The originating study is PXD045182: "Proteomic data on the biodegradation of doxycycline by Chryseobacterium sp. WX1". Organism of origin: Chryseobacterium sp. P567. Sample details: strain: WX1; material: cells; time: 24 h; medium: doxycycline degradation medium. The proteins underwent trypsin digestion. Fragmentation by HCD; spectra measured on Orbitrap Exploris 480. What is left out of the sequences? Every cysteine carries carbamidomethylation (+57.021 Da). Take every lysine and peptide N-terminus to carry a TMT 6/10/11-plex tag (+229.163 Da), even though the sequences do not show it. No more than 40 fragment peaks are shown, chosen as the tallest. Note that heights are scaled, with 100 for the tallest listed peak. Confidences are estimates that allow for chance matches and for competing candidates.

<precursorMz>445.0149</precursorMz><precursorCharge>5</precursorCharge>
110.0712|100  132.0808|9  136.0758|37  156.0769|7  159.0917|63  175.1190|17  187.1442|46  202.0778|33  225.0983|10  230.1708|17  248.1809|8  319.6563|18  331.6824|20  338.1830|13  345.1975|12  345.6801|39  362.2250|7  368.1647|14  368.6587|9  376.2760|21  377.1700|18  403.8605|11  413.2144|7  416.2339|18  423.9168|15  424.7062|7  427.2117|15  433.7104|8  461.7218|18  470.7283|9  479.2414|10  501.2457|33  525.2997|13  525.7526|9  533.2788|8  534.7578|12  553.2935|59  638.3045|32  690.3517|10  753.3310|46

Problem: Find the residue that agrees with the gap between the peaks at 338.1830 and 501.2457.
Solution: It works out to 163.0627, which fits tyrosine (Y) (residue mass 163.0633).

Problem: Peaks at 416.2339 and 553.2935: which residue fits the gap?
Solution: That is a gap of 137.0596, so it matches histidine (H) (residue mass 137.0589).

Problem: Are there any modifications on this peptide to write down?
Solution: Yes, specifically deamidation on N11.

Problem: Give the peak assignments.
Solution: H immonium at 110.0712; Y immonium at 136.0758; W immonium at 159.0917; y1 at 175.1190; tag ion at 230.1708; y4²⁺ at 319.6563; y2 at 338.1830; b4²⁺ at 345.6801; y5-NH3²⁺ at 368.6587; y5²⁺ at 377.1700; b2 at 416.2339; b5²⁺ at 427.2117; y6²⁺ at 433.7104; b6-H2O²⁺ at 461.7218; b6²⁺ at 470.7283; y3 at 501.2457; a3 at 525.2997; b7-H2O²⁺ at 525.7526; b7²⁺ at 534.7578; b3 at 553.2935; y4 at 638.3045; b4 at 690.3517; y5 at 753.3310

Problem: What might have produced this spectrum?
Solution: GEHHYSQWTIN(deam)HYYR
Probability correct: 99%